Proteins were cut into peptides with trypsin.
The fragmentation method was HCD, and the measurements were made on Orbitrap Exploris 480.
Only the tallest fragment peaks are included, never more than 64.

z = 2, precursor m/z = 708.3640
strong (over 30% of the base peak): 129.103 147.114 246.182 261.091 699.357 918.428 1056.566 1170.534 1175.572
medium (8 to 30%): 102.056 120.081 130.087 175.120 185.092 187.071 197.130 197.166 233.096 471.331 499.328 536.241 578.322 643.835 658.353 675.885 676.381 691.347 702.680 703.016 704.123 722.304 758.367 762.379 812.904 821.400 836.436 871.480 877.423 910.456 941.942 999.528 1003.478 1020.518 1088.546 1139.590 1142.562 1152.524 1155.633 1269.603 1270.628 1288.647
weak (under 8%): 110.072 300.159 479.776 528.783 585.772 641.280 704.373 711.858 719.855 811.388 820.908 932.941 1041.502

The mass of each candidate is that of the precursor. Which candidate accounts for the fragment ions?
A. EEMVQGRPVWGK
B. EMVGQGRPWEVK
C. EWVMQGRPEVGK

(B)
For the b and y ions, the match counts are 3 for A, 16 for B and 3 for C.

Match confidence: confident
Peak annotations: 102.056 a1, 129.103 y1-H2O, 130.087 y1-NH3, 147.114 y1, 233.096 a2, 246.182 y2, 261.091 b2, 528.783 y9^2+, 578.322 y10^2+, 585.772 b10^2+, 643.835 y11^2+, 658.353 y5, 699.357 prec-H2O^2+, 758.367 b7, 871.480 y7, 999.528 y8, 1041.502 b9, 1056.566 y9, 1152.524 b10-H2O, 1155.633 y10, 1170.534 b10, 1269.603 b11